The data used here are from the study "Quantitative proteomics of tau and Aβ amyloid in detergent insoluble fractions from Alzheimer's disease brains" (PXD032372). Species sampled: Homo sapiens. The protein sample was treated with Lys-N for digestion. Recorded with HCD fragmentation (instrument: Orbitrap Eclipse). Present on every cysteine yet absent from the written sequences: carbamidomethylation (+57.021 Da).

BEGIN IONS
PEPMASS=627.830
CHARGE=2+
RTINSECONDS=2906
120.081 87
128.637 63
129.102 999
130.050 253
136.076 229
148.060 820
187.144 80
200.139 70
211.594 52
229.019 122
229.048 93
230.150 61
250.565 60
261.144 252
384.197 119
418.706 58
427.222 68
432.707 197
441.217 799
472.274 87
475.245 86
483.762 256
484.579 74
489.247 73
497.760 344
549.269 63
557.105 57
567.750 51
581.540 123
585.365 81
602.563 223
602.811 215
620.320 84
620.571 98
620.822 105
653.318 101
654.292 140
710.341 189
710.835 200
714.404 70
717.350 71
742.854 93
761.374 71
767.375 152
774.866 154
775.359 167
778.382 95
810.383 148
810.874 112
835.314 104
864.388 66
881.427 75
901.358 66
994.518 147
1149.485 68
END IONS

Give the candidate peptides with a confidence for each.
KVCEHLNLLE [confident]

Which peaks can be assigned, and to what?
y1+ at 148.060, b7++ at 441.217, b8++ at 497.760, y1-H2O+ at 130.050, y2+ at 261.144, b7-NH3++ at 432.707, b8+ at 994.518, b6++ at 384.197, b7+ at 881.427, b8-NH3++ at 489.247

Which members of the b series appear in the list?
b6, b7 and b8.

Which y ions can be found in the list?
y1 and y2.